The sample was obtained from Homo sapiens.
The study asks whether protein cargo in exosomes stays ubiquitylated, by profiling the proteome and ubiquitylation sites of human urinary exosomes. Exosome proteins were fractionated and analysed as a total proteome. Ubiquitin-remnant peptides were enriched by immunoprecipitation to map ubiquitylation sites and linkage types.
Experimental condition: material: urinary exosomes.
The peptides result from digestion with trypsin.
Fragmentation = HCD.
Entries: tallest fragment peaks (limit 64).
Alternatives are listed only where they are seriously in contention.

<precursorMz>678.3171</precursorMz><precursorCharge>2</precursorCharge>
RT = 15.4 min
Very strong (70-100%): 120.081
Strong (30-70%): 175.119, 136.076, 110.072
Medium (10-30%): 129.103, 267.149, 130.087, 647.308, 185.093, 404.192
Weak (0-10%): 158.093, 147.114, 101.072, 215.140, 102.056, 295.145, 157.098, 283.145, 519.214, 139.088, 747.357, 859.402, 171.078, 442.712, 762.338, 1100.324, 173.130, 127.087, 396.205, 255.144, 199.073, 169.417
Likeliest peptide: FFTTPDKDNDR [high]
Molecular formula: C59H86N16O21 | Mass error: +3.2 ppm | Bond coverage: 7 of 10 | Residues whose order the peaks leave open: N9-D10
Ion assignments:
m/z 120.081: imm F
m/z 158.093: y1-NH3
m/z 175.119: y1
m/z 267.149: a2
m/z 295.145: b2
m/z 404.192: y3
m/z 519.214: y4
m/z 647.308: y5
m/z 762.338: y6
m/z 859.402: y7